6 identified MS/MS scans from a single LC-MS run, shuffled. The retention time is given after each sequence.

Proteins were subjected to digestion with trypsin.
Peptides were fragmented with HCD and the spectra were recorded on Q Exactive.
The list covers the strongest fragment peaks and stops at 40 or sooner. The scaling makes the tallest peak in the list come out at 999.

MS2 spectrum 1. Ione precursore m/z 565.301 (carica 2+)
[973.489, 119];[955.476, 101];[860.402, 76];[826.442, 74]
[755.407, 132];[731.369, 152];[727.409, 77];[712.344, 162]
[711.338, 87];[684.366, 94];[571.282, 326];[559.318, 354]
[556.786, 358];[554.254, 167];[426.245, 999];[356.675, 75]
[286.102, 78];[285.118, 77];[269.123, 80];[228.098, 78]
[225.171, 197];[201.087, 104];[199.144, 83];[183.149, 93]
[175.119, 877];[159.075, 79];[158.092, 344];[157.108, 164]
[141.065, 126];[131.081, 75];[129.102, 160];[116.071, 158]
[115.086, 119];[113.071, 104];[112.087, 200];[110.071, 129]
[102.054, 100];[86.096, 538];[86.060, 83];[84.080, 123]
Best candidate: RLEGDLAAER (99%)
Peaks accounted for:
[973.489, 119] = y9;[955.476, 101] = b9;[860.402, 76] = y8;[826.442, 74] = b8
[755.407, 132] = b7;[731.369, 152] = y7;[727.409, 77] = a7;[712.344, 162] = none
[711.338, 87] = none;[684.366, 94] = b6;[571.282, 326] = b5;[559.318, 354] = y5
[556.786, 358] = prec-17^2;[554.254, 167] = b5-17;[426.245, 999] = none;[356.675, 75] = none
[286.102, 78] = none;[285.118, 77] = none;[269.123, 80] = none;[228.098, 78] = none
[225.171, 197] = none;[201.087, 104] = internal AE;[199.144, 83] = none;[183.149, 93] = none
[175.119, 877] = y1;[159.075, 79] = none;[158.092, 344] = y1-17;[157.108, 164] = y1-18
[141.065, 126] = none;[131.081, 75] = none;[129.102, 160] = none;[116.071, 158] = none
[115.086, 119] = none;[113.071, 104] = none;[112.087, 200] = immonium R-17;[110.071, 129] = none
[102.054, 100] = immonium E;[86.096, 538] = immonium L/I;[86.060, 83] = none;[84.080, 123] = none
RT: 10.2 min

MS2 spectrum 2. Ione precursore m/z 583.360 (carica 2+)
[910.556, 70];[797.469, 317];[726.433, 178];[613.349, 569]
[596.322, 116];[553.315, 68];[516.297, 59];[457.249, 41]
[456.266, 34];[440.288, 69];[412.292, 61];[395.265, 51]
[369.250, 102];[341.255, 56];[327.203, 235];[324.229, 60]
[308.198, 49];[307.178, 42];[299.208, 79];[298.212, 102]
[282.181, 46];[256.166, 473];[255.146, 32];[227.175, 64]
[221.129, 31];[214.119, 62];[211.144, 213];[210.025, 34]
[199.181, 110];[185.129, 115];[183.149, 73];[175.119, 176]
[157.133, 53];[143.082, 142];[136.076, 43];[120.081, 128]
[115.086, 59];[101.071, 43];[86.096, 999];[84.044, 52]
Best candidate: AALIALPPLMR (99%)
Peaks accounted for:
[910.556, 70] = y8;[797.469, 317] = y7;[726.433, 178] = y6;[613.349, 569] = y5
[596.322, 116] = y5-17;[553.315, 68] = none;[516.297, 59] = y4;[457.249, 41] = none
[456.266, 34] = none;[440.288, 69] = b5;[412.292, 61] = a5;[395.265, 51] = internal IALP
[369.250, 102] = b4;[341.255, 56] = a4;[327.203, 235] = none;[324.229, 60] = none
[308.198, 49] = internal LPP;[307.178, 42] = y5^2;[299.208, 79] = none;[298.212, 102] = internal ALI
[282.181, 46] = internal ALP;[256.166, 473] = b3;[255.146, 32] = none;[227.175, 64] = internal LI
[221.129, 31] = none;[214.119, 62] = none;[211.144, 213] = internal LP;[210.025, 34] = none
[199.181, 110] = internal LI-28;[185.129, 115] = internal AL;[183.149, 73] = internal LP-28;[175.119, 176] = y1
[157.133, 53] = internal AL-28;[143.082, 142] = b2;[136.076, 43] = none;[120.081, 128] = none
[115.086, 59] = a2;[101.071, 43] = none;[86.096, 999] = immonium L/I;[84.044, 52] = none
RT: 24.1 min

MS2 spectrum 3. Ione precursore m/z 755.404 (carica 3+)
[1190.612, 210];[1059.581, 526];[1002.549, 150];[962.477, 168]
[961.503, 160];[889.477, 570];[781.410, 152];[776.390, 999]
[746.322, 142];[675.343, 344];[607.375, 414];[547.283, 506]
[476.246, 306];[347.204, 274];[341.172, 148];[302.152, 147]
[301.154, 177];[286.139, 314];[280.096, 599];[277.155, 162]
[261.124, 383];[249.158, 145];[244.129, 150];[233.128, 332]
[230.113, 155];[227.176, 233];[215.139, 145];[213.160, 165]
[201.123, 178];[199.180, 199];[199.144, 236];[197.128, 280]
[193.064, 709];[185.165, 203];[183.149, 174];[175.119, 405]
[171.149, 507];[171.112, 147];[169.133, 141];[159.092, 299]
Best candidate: VVTDNGIVYLMGLLTQAEATR (99%)
Peaks accounted for:
[1190.612, 210] = y11;[1059.581, 526] = y10;[1002.549, 150] = y9;[962.477, 168] = none
[961.503, 160] = b9;[889.477, 570] = y8;[781.410, 152] = b8-17;[776.390, 999] = y7
[746.322, 142] = none;[675.343, 344] = y6;[607.375, 414] = none;[547.283, 506] = y5
[476.246, 306] = y4;[347.204, 274] = y3;[341.172, 148] = none;[302.152, 147] = internal LMG
[301.154, 177] = none;[286.139, 314] = none;[280.096, 599] = none;[277.155, 162] = internal YL
[261.124, 383] = none;[249.158, 145] = internal YL-28;[244.129, 150] = none;[233.128, 332] = none
[230.113, 155] = y4-17^2;[227.176, 233] = internal LL;[215.139, 145] = internal LT;[213.160, 165] = internal IV
[201.123, 178] = internal VT;[199.180, 199] = internal LL-28;[199.144, 236] = b2;[197.128, 280] = internal LT-18
[193.064, 709] = none;[185.165, 203] = internal IV-28;[183.149, 174] = none;[175.119, 405] = y1
[171.149, 507] = a2;[171.112, 147] = internal GI;[169.133, 141] = none;[159.092, 299] = none
RT: 27.2 min

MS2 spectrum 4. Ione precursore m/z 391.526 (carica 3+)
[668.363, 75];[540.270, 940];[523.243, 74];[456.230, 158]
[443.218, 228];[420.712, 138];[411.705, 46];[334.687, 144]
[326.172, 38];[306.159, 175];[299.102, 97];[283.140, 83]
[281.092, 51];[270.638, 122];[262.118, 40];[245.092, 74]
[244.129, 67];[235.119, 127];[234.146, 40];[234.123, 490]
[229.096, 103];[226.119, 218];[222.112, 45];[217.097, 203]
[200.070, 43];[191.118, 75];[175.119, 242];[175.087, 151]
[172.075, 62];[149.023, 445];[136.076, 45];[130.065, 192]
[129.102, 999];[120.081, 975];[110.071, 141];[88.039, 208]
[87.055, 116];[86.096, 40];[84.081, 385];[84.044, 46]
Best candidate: NFAGDKPHMR (99%)
Peaks accounted for:
[668.363, 75] = y5;[540.270, 940] = y4;[523.243, 74] = y4-17;[456.230, 158] = y8^2
[443.218, 228] = y3;[420.712, 138] = y7^2;[411.705, 46] = y7-18^2;[334.687, 144] = y5^2
[326.172, 38] = y5-17^2;[306.159, 175] = y2;[299.102, 97] = none;[283.140, 83] = none
[281.092, 51] = none;[270.638, 122] = y4^2;[262.118, 40] = b2;[245.092, 74] = b2-17
[244.129, 67] = internal DK;[235.119, 127] = internal PH;[234.146, 40] = none;[234.123, 490] = a2
[229.096, 103] = none;[226.119, 218] = none;[222.112, 45] = y3^2;[217.097, 203] = none
[200.070, 43] = none;[191.118, 75] = none;[175.119, 242] = y1;[175.087, 151] = none
[172.075, 62] = none;[149.023, 445] = none;[136.076, 45] = none;[130.065, 192] = none
[129.102, 999] = none;[120.081, 975] = immonium F;[110.071, 141] = immonium H;[88.039, 208] = immonium D
[87.055, 116] = a1;[86.096, 40] = none;[84.081, 385] = immonium K-17;[84.044, 46] = none
RT: 8.5 min

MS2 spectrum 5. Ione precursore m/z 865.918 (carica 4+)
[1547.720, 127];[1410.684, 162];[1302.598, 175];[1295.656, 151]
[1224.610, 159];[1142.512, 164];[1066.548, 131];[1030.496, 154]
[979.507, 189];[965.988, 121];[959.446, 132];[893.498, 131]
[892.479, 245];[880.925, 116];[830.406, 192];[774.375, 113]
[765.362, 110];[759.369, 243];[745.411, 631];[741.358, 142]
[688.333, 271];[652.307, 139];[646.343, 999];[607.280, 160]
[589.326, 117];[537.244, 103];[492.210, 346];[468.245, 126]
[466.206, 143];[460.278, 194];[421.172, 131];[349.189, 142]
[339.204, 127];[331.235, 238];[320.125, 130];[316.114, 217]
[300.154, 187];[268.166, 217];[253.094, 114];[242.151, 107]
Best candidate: ATGFDPVAAEGGSAAVEAVAAAHDAGTSSFVGEELAK (99%)
Peaks accounted for:
[1547.720, 127] = y15;[1410.684, 162] = y14;[1302.598, 175] = b15;[1295.656, 151] = y13
[1224.610, 159] = y12;[1142.512, 164] = b13-18;[1066.548, 131] = y10;[1030.496, 154] = y21^2
[979.507, 189] = y9;[965.988, 121] = y20^2;[959.446, 132] = b10;[893.498, 131] = none
[892.479, 245] = y8;[880.925, 116] = y18^2;[830.406, 192] = b9;[774.375, 113] = y15^2
[765.362, 110] = y15-18^2;[759.369, 243] = b8;[745.411, 631] = y7;[741.358, 142] = b8-18
[688.333, 271] = b7;[652.307, 139] = none;[646.343, 999] = y6;[607.280, 160] = none
[589.326, 117] = y5;[537.244, 103] = none;[492.210, 346] = b5;[468.245, 126] = internal PVAAE
[466.206, 143] = none;[460.278, 194] = y4;[421.172, 131] = internal TGFD;[349.189, 142] = none
[339.204, 127] = internal PVAA;[331.235, 238] = y3;[320.125, 130] = internal GFD;[316.114, 217] = internal GEE
[300.154, 187] = internal AVE;[268.166, 217] = internal PVA;[253.094, 114] = internal HD;[242.151, 107] = internal VAA
RT: 21.6 min

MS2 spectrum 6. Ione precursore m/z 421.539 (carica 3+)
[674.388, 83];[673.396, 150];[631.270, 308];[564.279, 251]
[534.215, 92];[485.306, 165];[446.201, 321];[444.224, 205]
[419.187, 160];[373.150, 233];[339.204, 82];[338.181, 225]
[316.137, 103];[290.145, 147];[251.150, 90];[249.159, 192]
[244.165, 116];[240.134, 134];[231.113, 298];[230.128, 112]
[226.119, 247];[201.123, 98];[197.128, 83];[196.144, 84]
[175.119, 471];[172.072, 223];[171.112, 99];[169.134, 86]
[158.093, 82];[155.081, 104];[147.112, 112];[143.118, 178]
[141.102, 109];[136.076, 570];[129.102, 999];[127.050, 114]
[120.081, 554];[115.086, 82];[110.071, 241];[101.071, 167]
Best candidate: QFDLKPDEDR (99%)
Peaks accounted for:
[674.388, 83] = none;[673.396, 150] = none;[631.270, 308] = y5;[564.279, 251] = none
[534.215, 92] = y4;[485.306, 165] = none;[446.201, 321] = none;[444.224, 205] = none
[419.187, 160] = y3;[373.150, 233] = b3-18;[339.204, 82] = none;[338.181, 225] = none
[316.137, 103] = y5^2;[290.145, 147] = y2;[251.150, 90] = none;[249.159, 192] = none
[244.165, 116] = none;[240.134, 134] = none;[231.113, 298] = none;[230.128, 112] = none
[226.119, 247] = none;[201.123, 98] = none;[197.128, 83] = none;[196.144, 84] = none
[175.119, 471] = y1;[172.072, 223] = none;[171.112, 99] = none;[169.134, 86] = none
[158.093, 82] = y1-17;[155.081, 104] = none;[147.112, 112] = none;[143.118, 178] = none
[141.102, 109] = none;[136.076, 570] = none;[129.102, 999] = none;[127.050, 114] = none
[120.081, 554] = immonium F;[115.086, 82] = none;[110.071, 241] = none;[101.071, 167] = a1
RT: 12.1 min